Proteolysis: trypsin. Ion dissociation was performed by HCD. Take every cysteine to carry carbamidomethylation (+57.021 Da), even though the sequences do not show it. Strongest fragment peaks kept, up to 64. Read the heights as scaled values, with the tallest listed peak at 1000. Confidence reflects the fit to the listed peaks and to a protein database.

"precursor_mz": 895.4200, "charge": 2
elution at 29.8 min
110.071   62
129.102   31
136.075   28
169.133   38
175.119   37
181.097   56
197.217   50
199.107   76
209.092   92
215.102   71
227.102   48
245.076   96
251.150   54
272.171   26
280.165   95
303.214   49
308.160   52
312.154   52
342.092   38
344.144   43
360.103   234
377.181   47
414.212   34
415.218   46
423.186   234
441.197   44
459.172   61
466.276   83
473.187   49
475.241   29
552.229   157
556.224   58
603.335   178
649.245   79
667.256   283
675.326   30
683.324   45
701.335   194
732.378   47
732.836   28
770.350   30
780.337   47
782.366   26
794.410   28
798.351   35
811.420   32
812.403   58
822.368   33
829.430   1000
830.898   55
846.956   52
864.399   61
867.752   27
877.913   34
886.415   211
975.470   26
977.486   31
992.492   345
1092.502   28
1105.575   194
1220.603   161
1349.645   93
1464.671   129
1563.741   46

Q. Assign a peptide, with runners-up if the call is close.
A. EPVDEDLYPEHYRK
Assignment confidence: 99%

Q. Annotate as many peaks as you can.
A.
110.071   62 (imm(H))
129.102   31 (y1-H2O+)
136.075   28 (imm(Y))
169.133   38 (unassigned)
175.119   37 (unassigned)
181.097   56 (unassigned)
197.217   50 (unassigned)
199.107   76 (a2+)
209.092   92 (b2-H2O+)
215.102   71 (internal VD)
227.102   48 (b2+)
245.076   96 (internal DE)
251.150   54 (unassigned)
272.171   26 (unassigned)
280.165   95 (unassigned)
303.214   49 (y2+)
308.160   52 (b3-H2O+)
312.154   52 (internal PVD)
342.092   38 (internal DED-H2O)
344.144   43 (internal VDE)
360.103   234 (internal DED)
377.181   47 (unassigned)
414.212   34 (unassigned)
415.218   46 (unassigned)
423.186   234 (b4-H2O+)
441.197   44 (b4+)
459.172   61 (internal VDED)
466.276   83 (y3+)
473.187   49 (internal DEDL)
475.241   29 (unassigned)
552.229   157 (b5-H2O+)
556.224   58 (internal PVDED)
603.335   178 (y4+)
649.245   79 (unassigned)
667.256   283 (b6-H2O+)
675.326   30 (y10++)
683.324   45 (internal PEHYR)
701.335   194 (unassigned)
732.378   47 (y5+)
732.836   28 (y11++)
770.350   30 (a7+)
780.337   47 (b7-H2O+)
782.366   26 (y12++)
794.410   28 (unassigned)
798.351   35 (b7+)
811.420   32 (y6-H2O+)
812.403   58 (y6-NH3+)
822.368   33 (b13++)
829.430   1000 (y6+)
830.898   55 (y13++)
846.956   52 (unassigned)
864.399   61 (unassigned)
867.752   27 (unassigned)
877.913   34 (unassigned)
886.415   211 (prec-H2O++)
975.470   26 (y7-NH3+)
977.486   31 (unassigned)
992.492   345 (y7+)
1092.502   28 (unassigned)
1105.575   194 (y8+)
1220.603   161 (y9+)
1349.645   93 (y10+)
1464.671   129 (y11+)
1563.741   46 (y12+)

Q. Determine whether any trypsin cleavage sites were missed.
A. Missed sites: 1, after R13.